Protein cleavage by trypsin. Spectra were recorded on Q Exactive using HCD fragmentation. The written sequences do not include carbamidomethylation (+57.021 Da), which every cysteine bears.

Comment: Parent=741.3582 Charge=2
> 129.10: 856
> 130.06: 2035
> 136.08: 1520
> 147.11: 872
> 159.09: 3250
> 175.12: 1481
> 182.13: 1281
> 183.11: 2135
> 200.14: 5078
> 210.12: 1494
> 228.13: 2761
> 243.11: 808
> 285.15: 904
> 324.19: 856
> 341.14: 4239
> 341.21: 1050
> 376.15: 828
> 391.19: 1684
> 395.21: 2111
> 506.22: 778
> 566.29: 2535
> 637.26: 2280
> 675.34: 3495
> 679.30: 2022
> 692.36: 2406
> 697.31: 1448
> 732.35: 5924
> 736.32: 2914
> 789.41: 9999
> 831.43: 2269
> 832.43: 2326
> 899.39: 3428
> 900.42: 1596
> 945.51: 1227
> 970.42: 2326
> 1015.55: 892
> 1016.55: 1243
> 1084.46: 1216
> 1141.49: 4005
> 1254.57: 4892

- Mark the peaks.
  - y1 +R, 175.12
- y3 +SE, 391.19
- y4 +D, 506.22
- y5 +M, 637.26
- y6 +V, 736.32
- y7 +Y, 899.39
- y8 +A, 970.42
- y9 +N, 1084.46
- y10 +G, 1141.49
- y11 +L, 1254.57
- b2 +QV, 228.13
- b3 +L, 341.21
- b2-H2O, 210.12
- b3-NH3, 324.19
- b6-NH3, 566.29
- a2, 200.14
- precursor-H2O 2+, 732.35
- internal-GNA, 243.11
- internal-LGN, 285.15
- immonium Y, 136.08

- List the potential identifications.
  QVLGNAYVMDSER (confident)

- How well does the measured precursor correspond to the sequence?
  Theory gives m/z 741.3563; the error is then +2.6 ppm.